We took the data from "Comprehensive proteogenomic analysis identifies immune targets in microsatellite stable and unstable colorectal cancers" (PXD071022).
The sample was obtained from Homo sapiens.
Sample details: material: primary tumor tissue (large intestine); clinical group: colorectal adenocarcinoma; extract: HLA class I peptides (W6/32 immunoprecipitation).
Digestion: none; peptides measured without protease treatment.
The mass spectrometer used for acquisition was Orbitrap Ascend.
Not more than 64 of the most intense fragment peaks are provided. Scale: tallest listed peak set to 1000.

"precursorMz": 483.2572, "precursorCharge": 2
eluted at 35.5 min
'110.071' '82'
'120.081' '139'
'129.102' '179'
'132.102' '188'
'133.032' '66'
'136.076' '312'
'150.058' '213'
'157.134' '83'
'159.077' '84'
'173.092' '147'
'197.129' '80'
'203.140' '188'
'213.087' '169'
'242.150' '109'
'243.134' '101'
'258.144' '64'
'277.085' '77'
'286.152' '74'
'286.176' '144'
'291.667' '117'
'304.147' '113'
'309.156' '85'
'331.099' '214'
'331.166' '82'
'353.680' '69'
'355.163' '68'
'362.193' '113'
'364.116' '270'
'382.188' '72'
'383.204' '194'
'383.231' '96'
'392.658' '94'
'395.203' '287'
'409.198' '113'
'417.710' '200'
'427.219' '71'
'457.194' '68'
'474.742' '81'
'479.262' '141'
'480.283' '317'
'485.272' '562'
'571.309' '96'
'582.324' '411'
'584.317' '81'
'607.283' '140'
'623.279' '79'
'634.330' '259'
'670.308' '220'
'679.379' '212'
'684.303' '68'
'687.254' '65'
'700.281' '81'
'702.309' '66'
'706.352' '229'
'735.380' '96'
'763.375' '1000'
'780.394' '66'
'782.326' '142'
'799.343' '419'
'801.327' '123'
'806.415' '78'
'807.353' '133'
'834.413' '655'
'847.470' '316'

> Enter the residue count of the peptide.
Number of residues: 8.

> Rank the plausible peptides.
KEHPDVQL - 0.90

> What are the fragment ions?
132.102  y1+
571.309  y5+
258.144  b2+
395.203  b3+
607.283  b5+
304.147  b5++
706.352  b6+
353.680  b6++
834.413  b7+
417.710  b7++
242.150  y2-H2O+
243.134  y2-NH3+
409.198  b7-NH3++
806.415  a7+
474.742  prec-NH3++
110.071  immonium H

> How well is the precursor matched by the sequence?
Compared with the calculated m/z (483.2562), the error amounts to +2.1 ppm.

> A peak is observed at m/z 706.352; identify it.
Identity of m/z 706.352: b6+ - the first 6 residues (KEHPDV), charge 1+.

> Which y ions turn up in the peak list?
y1 and y5.

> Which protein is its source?
Neuroepithelial cell-transforming gene 1 protein (NET1, Q7Z628), residues 331 to 338.